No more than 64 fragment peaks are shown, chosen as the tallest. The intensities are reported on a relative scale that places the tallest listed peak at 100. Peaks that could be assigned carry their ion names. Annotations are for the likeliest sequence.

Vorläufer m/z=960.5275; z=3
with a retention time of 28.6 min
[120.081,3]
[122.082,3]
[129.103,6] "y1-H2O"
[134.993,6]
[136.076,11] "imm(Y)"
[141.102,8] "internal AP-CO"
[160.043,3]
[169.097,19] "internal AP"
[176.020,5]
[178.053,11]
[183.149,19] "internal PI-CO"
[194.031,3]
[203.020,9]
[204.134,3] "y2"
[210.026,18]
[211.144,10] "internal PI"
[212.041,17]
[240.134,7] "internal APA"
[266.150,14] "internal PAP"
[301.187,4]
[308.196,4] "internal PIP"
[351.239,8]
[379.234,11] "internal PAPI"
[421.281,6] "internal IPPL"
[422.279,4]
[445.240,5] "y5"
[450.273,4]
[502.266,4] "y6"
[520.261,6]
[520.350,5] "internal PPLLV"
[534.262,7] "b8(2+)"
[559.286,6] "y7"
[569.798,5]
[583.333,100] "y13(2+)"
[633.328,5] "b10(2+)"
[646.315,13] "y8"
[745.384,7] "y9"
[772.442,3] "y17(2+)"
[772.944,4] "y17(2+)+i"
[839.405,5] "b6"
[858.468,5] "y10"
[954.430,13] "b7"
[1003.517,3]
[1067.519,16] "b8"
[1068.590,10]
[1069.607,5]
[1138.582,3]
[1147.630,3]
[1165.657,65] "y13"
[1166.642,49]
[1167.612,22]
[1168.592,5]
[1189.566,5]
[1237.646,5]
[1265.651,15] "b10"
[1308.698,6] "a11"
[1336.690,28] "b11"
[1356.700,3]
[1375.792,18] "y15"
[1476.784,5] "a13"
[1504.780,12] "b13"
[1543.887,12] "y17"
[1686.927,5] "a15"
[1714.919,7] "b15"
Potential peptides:
  YYQRLDDLVVAPAPIPPLLVSGGPGSGK - 0.99
PTMs: none; Molecular formula: C133H211N33O38; Theoretical neutral mass: 2878.5593 Da; Precursor mass error: +0.5 ppm; Intensity explained: 69%; Cleavages seen: 14 of 27; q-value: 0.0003; Species: Mus musculus; Neutral mass: 2878.561 Da

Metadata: Sampled organism(s): Mus musculus. The study asks which proteins interact with the endonuclease DICER in male germ cells, as part of work on DICER's role in processing pericentric major satellite repeat transcripts during spermatogenesis. DICER was immunoprecipitated from juvenile mouse testis lysate in two replicates and compared with a rabbit IgG control immunoprecipitation. Anti-DICER or rabbit IgG immunoprecipitation from 17–18 dpp testis lysate, on-bead trypsin digestion; Easy-nLC1200 C18 nanoLC, 30 min gradient, Q Exactive HF-X data-dependent HCD top10; Mascot/Proteome Discoverer search. Sample details: material: testis lysate; time: 17-18 days postpartum; treatment: anti-DICER immunoprecipitation; extract: immunoprecipitate, on-bead trypsin digest. The peptides result from digestion with trypsin. Spectra were acquired by HCD fragmentation; the instrument was Q Exactive HF-X.